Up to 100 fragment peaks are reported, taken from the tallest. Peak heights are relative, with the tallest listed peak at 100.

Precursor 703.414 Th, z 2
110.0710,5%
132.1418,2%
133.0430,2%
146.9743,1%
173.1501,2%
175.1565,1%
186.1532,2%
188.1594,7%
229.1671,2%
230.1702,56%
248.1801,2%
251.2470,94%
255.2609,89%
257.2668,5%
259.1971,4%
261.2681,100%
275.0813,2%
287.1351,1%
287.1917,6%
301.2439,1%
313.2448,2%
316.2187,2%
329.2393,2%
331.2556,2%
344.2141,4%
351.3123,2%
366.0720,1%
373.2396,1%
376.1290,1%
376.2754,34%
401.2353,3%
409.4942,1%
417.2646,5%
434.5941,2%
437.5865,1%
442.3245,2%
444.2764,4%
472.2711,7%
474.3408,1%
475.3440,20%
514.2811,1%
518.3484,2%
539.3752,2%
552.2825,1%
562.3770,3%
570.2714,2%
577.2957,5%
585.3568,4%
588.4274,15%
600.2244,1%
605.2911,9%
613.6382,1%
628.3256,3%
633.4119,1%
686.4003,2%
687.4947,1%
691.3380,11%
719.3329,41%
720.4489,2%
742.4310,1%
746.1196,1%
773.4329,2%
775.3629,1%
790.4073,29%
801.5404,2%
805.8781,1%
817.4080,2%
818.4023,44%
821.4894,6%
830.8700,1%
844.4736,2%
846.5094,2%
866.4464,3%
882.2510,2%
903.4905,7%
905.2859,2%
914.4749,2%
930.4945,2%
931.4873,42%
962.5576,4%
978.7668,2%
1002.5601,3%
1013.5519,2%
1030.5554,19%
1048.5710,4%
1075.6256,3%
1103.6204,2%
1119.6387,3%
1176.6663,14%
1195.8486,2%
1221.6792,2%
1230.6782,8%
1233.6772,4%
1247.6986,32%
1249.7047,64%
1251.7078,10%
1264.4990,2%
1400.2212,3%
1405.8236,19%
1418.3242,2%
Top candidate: (+229.16)-GGTC(+57.02)NVIVK(+229.16), 99%
Intensity explained: 40%; Cleavages seen: 7 of 8; Species: Mytilus galloprovincialis; Stretches of unproven order: T3-C4
Fragment annotation: 133.0430 = C(cam) immonium, 230.1702 = intact tag, 259.1971 = a1, 287.1917 = b1, 316.2187 = a2, 344.2141 = b2, 376.1290 = int(TC(+57.02)N), 376.2754 = y1, 417.2646 = a3, 475.3440 = y2, 577.2957 = a4, 588.4274 = y3, 605.2911 = b4, 687.4947 = y4, 691.3380 = a5, 719.3329 = b5, 790.4073 = a6, 801.5404 = y5, 818.4023 = b6, 903.4905 = a7, 931.4873 = b7, 1002.5601 = a8, 1030.5554 = b8, 1119.6387 = y8, 1405.8236 = parent

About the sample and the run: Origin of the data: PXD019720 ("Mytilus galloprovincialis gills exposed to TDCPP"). Sample origin: Mytilus galloprovincialis. Recorded for this sample: run type: fraction series; material: gills; mixed conditions: control, solvent control (acetone) and TDCPP 10 µg/L at 7 and 28 days; extract: high pH reversed-phase peptide fraction; fraction: fraction 6. enzyme=trypsin. Mass spectrometer used: LTQ Orbitrap Elite.